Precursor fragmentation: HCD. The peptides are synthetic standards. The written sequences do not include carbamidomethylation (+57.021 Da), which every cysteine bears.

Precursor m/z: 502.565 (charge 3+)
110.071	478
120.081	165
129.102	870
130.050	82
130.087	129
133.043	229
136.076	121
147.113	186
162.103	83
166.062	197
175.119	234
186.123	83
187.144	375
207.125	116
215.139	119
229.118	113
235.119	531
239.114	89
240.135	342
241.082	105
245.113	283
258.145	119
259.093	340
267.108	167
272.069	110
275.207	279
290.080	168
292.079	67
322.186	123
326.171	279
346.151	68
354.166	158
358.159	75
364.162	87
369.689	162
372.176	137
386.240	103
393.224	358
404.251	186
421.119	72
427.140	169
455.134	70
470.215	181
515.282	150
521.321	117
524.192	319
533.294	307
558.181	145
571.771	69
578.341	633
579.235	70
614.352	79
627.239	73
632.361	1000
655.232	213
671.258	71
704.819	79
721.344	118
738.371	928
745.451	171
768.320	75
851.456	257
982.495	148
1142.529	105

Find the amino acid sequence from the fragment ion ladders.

At charge 3+, a precursor m/z of 502.565 gives a neutral mass of 1504.673 Da.

The y ions, taken from the C-terminus, build up from water plus a proton (19.018):
y1 175.119: +156.101 = R
y2 322.186: +147.067 = F
y3 393.224: +71.038 = A
y4 521.321: +128.097 = K
y5 578.341: +57.020 = G
y6 738.371: +160.030 = C(+57.02)
y7 851.456: +113.085 = L/I
y8 982.495: +131.039 = M
y9 1142.529: +160.034 = C(+57.02)
Remainder from the last y ion to MH+: 363.15 = an unread stretch

The b-ion series, read from the N-terminus, with a start of 1.007 (one proton):
b2 235.119: +234.112 = a gap that may be A + Y, or F + S, or H + P (this step gives no order)
b3 364.162: +129.043 = E
b4 524.192: +160.030 = C(+57.02)
b5 655.232: +131.040 = M
b6 768.320: +113.088 = L/I

So far the sequence reads <234.112>ECMLCGKAFR, with masses in place of the unread parts. L is written for L/I.

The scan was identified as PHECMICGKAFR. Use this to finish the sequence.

PH weighs 234.112, for the gap of 234.112.
The whole peptide comes to 1504.674 Da, against 1504.673 measured.

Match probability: 0.99
Marked peaks: 110.071 [immonium H], 120.081 [immonium F], 133.043 [immonium C(cam)], 175.119 [y1], 207.125 [a2], 235.119 [b2], 322.186 [y2], 346.151 [b3-18], 364.162 [b3], 369.689 [y6^2], 393.224 [y3], 421.119 [ECM internal], 427.140 [HEC internal], 470.215 [y11^3], 521.321 [y4], 524.192 [b4], 558.181 [HECM internal], 571.771 [y9^2], 578.341 [y5], 627.239 [a5], 655.232 [b5], 704.819 [y11^2], 721.344 [y6-17], 738.371 [y6], 768.320 [b6], 851.456 [y7], 982.495 [y8], 1142.529 [y9]